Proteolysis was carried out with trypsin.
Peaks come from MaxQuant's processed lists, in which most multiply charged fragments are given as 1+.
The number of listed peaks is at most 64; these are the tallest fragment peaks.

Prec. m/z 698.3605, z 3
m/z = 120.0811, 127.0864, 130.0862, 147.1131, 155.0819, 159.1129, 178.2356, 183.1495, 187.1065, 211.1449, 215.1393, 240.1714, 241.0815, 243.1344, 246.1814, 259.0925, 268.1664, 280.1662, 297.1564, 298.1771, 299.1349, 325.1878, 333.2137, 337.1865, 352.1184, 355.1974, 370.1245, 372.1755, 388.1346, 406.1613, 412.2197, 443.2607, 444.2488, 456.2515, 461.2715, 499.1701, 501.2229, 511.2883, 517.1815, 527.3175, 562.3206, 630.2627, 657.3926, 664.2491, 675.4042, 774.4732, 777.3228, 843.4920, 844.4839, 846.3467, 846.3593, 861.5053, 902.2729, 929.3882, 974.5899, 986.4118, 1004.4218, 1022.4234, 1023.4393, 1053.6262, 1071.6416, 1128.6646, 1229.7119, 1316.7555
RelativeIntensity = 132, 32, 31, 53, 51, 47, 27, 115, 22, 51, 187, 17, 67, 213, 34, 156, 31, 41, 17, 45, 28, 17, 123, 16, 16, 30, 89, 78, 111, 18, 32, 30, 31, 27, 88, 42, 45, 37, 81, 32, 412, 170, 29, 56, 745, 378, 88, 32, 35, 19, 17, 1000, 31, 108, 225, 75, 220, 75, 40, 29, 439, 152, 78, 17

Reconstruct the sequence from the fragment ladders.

Taking the precursor at m/z 698.3605 with its charge of 3+, we get a neutral mass of 2092.060 Da.

y ions in order from the C-terminus, measured from water plus a proton (19.018):
y1 147.1131: +128.0953 = K
y2 246.1814: +99.0683 = V
y3 333.2137: +87.0323 = S
y4 461.2715: +128.0578 = Q
y5 562.3206: +101.0491 = T
y6 675.4042: +113.0836 = L/I
y7 774.4732: +99.0690 = V
y8 861.5053: +87.0321 = S
y9 974.5899: +113.0846 = L/I
y10 1071.6416: +97.0517 = P
y11 1128.6646: +57.0230 = G
y12 1229.7119: +101.0473 = T
y13 1316.7555: +87.0436 = S
Beyond the last y ion, up to the whole peptide (MH+): 776.31 = a stretch that the mass alone does not identify

b series | from N-terminus | start H+ (1.007):
b2 243.1344: +242.1271 = possibly E + L/I, or K + N
b3 372.1755: +129.0411 = E
b4 501.2229: +129.0474 = E
b5 630.2627: +129.0398 = E
b? 1022.4234: +392.1607 = a stretch that the mass alone does not identify

The complement of y 1316.7555 lies 147.06 from b 630.2627: F

Together the steps give <gap 242.1271>EEEFSTGPLSVLTQSVK, with each open stretch written as its mass. L stands for leucine or isoleucine, which have the same mass.

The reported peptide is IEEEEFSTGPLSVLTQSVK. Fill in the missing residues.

- IE: calculated 242.127, observed 242.1271
The whole peptide comes to 2092.058 Da, against 2092.060 measured.

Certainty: almost certain, 99%
Fragment assignments: y8 (861.5053) | y6 (675.4042) | y10 (1071.6416) | y5 (562.3206) | y7 (774.4732) | y9 (974.5899) | b9-H2O (1004.4218) | b2 (243.1344) | a2 (215.1393) | b5 (630.2627) | int. EE (259.0925) | y11 (1128.6646) | Imm-F (120.0811) | y3 (333.2137) | int. PL-CO (183.1495) | int. EEE (388.1346) | int. EEE-H2O (370.1245) | y4 (461.2715) | int. EEEE (517.1815) | y12 (1229.7119) | b3 (372.1755) | b9 (1022.4234) | int. EE-H2O (241.0815) | y1 (147.1131) | int. PL (211.1449) | int. GP (155.0819) | int. SV-CO (159.1129) | int. PLS (298.1771) | b4 (501.2229) | int. PLS-H2O (280.1662) | y8-NH3 (844.4839) | y2 (246.1814) | int. GP-CO (127.0864) | y10-H2O(2+) (527.3175) | y8-H2O (843.4920) | int. GPL (268.1664) | y1-NH3 (130.0862) | y4-NH3 (444.2488) | y4-H2O (443.2607) | int. GPLS (355.1974) | y6-H2O (657.3926) | y10-H2O (1053.6262) | int. SV (187.1065) | b7-H2O (846.3467) | int. EEF (406.1613) | y13 (1316.7555)